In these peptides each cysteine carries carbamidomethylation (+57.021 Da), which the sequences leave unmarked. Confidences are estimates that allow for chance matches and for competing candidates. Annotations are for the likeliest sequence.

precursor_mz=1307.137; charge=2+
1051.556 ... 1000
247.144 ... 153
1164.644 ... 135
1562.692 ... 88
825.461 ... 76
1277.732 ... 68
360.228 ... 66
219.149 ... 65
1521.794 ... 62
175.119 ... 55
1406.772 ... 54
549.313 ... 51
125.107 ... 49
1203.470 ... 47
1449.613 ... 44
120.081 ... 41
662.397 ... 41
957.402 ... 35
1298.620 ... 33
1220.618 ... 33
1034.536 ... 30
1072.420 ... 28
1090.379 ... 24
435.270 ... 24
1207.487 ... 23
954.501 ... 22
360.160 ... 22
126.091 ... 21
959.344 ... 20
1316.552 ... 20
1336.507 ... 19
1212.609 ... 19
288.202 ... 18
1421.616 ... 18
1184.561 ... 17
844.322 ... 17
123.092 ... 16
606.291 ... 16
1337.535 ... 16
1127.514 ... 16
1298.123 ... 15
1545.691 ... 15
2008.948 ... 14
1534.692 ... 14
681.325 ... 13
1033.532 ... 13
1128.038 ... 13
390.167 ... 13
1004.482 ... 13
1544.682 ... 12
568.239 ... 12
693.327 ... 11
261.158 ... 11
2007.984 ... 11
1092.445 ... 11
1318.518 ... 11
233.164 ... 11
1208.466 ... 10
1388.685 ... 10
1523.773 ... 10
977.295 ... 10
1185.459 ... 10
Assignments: y1 +R 175.119 | y2 +I 288.202 | y3 +F 435.270 | y4 +N 549.313 | y5 +L 662.397 | y6 +Y 825.461 | y7 +E 954.501 | y8 +P 1051.556 | y9 +I 1164.644 | y10 +L 1277.732 | y11 +E 1406.772 | y8-NH3 1034.536 | p-NH3 2+ 1298.620 | int. VF-CO 219.149 | int. FI-CO 233.164 | int. VF 247.144 | int. FI 261.158 | int. IMD 360.160 | int. VFI 360.228 | int. PEY 390.167 | imm(F) 120.081
First choice: (+42.01)-RVFIMDNCEELIPEYLNFIR, probability 0.90
Elemental formula: C118H181N29O34S2; Share of listed intensity explained: 69%; Bond coverage: 11 of 19; Precursor neutral mass: 2612.259 Da

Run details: The sample analysed here came from Homo sapiens. Proteins were cut into peptides with trypsin. The experiment used HCD for fragmentation.